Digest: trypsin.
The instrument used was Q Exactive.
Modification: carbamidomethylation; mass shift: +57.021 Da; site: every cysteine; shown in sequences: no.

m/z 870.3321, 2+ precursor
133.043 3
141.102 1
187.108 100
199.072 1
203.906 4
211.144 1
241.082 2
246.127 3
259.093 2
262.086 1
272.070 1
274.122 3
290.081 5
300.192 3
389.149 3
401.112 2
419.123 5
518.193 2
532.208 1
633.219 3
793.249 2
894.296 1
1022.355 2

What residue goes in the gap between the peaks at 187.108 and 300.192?
Spacing 113.084 -> leucine or isoleucine (L/I), residue mass 113.084.

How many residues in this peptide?
Number of residues: 14.

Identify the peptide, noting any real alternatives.
1) CLDEDCTQCEELPA 99%

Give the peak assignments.
133.043 a1 | 187.108 y2 | 211.144 internal LP | 241.082 internal EE-H2O | 246.127 a2 | 259.093 internal EE | 262.086 internal CT | 272.070 internal CE-H2O | 274.122 b2 | 290.081 internal CE | 300.192 y3 | 389.149 b3 | 401.112 internal CEE-H2O | 419.123 internal CEE | 518.193 b4 | 532.208 internal CEEL | 633.219 b5 | 793.249 b6 | 894.296 b7 | 1022.355 b8